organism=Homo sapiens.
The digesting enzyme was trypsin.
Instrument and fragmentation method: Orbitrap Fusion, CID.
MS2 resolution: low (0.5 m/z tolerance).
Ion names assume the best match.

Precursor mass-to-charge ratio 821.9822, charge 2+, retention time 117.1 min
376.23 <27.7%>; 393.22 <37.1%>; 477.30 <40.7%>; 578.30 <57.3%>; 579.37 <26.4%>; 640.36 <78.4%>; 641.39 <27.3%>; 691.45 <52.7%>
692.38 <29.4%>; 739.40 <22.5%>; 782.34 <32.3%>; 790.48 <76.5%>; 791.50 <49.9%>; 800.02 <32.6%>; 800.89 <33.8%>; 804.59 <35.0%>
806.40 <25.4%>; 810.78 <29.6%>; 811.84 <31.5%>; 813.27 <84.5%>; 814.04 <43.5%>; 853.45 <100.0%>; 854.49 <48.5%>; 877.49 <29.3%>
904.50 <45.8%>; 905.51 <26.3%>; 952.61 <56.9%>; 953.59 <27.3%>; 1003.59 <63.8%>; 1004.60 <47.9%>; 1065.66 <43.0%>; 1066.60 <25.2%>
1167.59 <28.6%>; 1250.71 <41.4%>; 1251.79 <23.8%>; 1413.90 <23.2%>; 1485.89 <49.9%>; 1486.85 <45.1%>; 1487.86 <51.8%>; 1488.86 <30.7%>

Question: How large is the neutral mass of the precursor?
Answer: 1641.950 Da, found by subtracting 1.00728 from the m/z and multiplying the difference by 2.

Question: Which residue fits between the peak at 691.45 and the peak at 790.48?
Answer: The residue matching the gap of 99.03 is valine (V), residue mass 99.07.

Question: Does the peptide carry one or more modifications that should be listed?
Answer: Yes, the peptide is modified: a TMT 6/10/11-plex tag on the N-terminus and a TMT 6/10/11-plex tag on K10.

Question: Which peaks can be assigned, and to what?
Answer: 376.23 y1; 393.22 b1; 477.30 y2; 578.30 b3; 579.37 b3 isotope; 640.36 y3; 641.39 y3 isotope; 691.45 b4; 692.38 b4 isotope; 739.40 y4; 790.48 b5; 791.50 b5 isotope; 813.27 parent-H2O++; 853.45 y5; 854.49 y5 isotope; 904.50 b6; 905.51 b6 isotope; 952.61 y6; 953.59 y6 isotope; 1003.59 b7; 1004.60 b7 isotope; 1065.66 y7; 1066.60 y7 isotope; 1250.71 y9; 1251.79 y9 isotope

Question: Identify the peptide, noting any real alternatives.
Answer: (+229.16)-YGQLVNVYTK(+229.16), probability 0.99

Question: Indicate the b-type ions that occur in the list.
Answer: b1, b3, b4, b5, b6 and b7.

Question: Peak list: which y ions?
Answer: y1, y2, y3, y4, y5, y6, y7 and y9.

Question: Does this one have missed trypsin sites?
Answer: Zero missed sites.